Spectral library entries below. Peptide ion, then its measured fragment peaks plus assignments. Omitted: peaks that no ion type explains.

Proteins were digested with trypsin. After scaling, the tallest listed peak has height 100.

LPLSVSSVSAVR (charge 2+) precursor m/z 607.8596
(175.1185,6) "y1"
(183.1490,38) "a2"
(201.1236,2) "internal LS"
(211.1440,36) "b2"
(280.1655,7) "internal PLS-H2O"
(298.1758,10) "internal PLS"
(324.2260,5) "b3"
(393.2505,5) "b4-H2O"
(397.2455,2) "internal PLSV"
(411.2614,5) "b4"
(432.2590,5) "y4"
(531.3254,4) "y5"
(618.3555,15) "y6"
(705.3887,62) "y7"
(804.4572,29) "y8"
(873.4867,6) "y9-H2O"
(891.4896,100) "y9"
(1004.5730,58) "y10"
(1083.6096,7) "y11-H2O"
(1101.6278,41) "y11"
Certainty: near certain

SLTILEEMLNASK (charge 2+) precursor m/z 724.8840
(102.0544,10) "imm E"
(129.1010,17) "y1-H2O"
(147.1130,9) "y1"
(173.1283,58) "a2"
(201.1218,38) "b2"
(234.1449,11) "y2"
(273.1206,8) "internal NAS"
(284.1579,53) "b3-H2O"
(302.1713,43) "b3"
(305.1832,7) "y3"
(372.1767,11) "internal LEE"
(397.2472,29) "b4-H2O"
(415.2555,8) "b4"
(419.2264,22) "y4"
(485.2643,6) "internal ILEE"
(503.2200,4) "internal LEEM"
(532.3109,15) "y5"
(663.3505,20) "y6"
(792.3894,34) "y7"
(903.4193,13) "y8-H2O"
(921.4349,75) "y8"
(1016.5029,9) "y9-H2O"
(1034.5176,100) "y9"
(1147.6174,30) "y10"
(1248.6410,21) "y11"
Certainty: near certain

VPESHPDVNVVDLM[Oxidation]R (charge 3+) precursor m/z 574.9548
(110.0711,100) "imm H"
(326.1680,15) "b3"
(435.2394,18) "y3"
(486.2694,50) "y4-CH4SO"
(550.2661,70) "b5"
(585.3345,41) "y5-CH4SO"
(649.3349,67) "y5"
(748.3928,21) "y6"
(762.3447,48) "b7"
(812.3971,30) "y14++"
(862.4377,21) "y7"
(975.4510,52) "b9"
(1109.5963,44) "y10-CH4SO"
(1173.6023,30) "b11"
(1559.7830,57) "y14-CH4SO"
Certainty: near certain

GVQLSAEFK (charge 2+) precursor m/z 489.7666
(101.0702,21) "imm Q"
(102.0553,9) "imm E"
(120.0791,27) "imm F"
(129.1009,100) "a2"
(157.0996,17) "b2"
(285.1561,8) "b3"
(288.1198,5) "internal SAE"
(294.1782,19) "y2"
(405.2127,4) "y3-H2O"
(423.2228,6) "y3"
(494.2619,8) "y4"
(581.2946,26) "y5"
(694.3776,24) "y6"
(804.4294,20) "y7-H2O"
(805.4097,18) "y7-NH3"
(822.4347,16) "y7"
Certainty: near certain